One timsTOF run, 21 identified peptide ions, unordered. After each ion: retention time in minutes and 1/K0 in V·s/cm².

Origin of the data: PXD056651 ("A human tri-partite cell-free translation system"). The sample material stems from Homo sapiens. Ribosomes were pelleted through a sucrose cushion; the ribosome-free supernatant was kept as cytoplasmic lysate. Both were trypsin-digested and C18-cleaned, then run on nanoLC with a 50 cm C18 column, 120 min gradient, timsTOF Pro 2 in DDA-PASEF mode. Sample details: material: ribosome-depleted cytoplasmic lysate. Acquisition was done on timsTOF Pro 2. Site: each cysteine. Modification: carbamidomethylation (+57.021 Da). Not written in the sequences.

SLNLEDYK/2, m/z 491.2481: 45.0 min, 1/K0 0.835
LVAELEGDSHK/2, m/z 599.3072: 27.4 min, 1/K0 0.924
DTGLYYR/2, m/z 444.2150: 33.8 min, 1/K0 0.788
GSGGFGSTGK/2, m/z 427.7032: 10.6 min, 1/K0 0.746
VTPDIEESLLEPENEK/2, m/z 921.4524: 75.1 min, 1/K0 1.102
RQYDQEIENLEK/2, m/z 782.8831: 39.3 min, 1/K0 1.003
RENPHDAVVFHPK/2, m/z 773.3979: 18.7 min, 1/K0 1.027
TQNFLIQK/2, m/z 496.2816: 43.2 min, 1/K0 0.837
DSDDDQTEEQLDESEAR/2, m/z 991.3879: 29.9 min, 1/K0 1.081
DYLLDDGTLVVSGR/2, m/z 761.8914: 82.1 min, 1/K0 1.039
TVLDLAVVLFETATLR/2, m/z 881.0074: 106.4 min, 1/K0 1.107
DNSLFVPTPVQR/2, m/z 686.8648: 71.9 min, 1/K0 0.962
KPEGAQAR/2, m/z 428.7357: 1.1 min, 1/K0 0.754
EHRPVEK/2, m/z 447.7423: 2.4 min, 1/K0 0.772
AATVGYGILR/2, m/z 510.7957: 56.2 min, 1/K0 0.848
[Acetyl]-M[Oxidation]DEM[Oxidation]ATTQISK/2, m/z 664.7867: 29.7 min, 1/K0 0.951
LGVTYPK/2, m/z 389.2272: 35.5 min, 1/K0 0.732
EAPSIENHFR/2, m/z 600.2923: 31.9 min, 1/K0 0.909
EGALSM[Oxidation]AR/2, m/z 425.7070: 13.3 min, 1/K0 0.751
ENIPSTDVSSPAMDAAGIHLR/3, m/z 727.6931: 70.9 min, 1/K0 0.976
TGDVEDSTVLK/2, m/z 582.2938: 33.2 min, 1/K0 0.869